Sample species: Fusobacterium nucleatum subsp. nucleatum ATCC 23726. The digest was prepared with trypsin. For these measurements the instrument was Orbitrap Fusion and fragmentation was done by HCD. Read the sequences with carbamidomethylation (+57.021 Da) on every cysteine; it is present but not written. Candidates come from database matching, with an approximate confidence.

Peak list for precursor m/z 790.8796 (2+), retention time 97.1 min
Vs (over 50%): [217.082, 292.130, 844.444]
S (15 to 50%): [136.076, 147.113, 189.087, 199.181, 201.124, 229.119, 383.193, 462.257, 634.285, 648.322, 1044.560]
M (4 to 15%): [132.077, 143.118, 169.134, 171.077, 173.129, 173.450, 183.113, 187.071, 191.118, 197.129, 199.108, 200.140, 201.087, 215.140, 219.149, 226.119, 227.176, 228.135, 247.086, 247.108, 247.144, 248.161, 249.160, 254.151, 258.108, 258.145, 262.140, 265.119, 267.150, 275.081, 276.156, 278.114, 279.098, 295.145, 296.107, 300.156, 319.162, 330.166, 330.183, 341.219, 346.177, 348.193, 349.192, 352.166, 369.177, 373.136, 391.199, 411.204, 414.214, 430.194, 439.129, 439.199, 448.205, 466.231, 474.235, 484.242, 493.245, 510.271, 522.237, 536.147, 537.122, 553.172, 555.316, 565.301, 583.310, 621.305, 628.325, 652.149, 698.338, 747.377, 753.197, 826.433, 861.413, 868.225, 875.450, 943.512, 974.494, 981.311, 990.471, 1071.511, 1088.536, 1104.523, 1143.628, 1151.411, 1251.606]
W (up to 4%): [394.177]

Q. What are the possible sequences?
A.
1) SEIYNLNLWEGDK, high

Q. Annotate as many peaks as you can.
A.
  147.113 y1
  262.140 y2
  319.162 y3
  448.205 y4
  634.285 y5
  861.413 y7
  974.494 y8
  1088.536 y9
  1251.606 y10
  217.082 b2
  330.166 b3
  430.194 y4-H2O
  1071.511 y9-NH3
  189.087 a2
  341.219 internal LNL
  391.199 internal IYN
  414.214 internal NLW
  136.076 imm Y
Probable co-eluting peptide: SGFFVTVPVGETVDK/2 at m/z 791.41, with b3 292.130, b4 439.199, y4 462.257, y6 648.322, y8 844.444, y9 943.512, y10 1044.560, y11 1143.628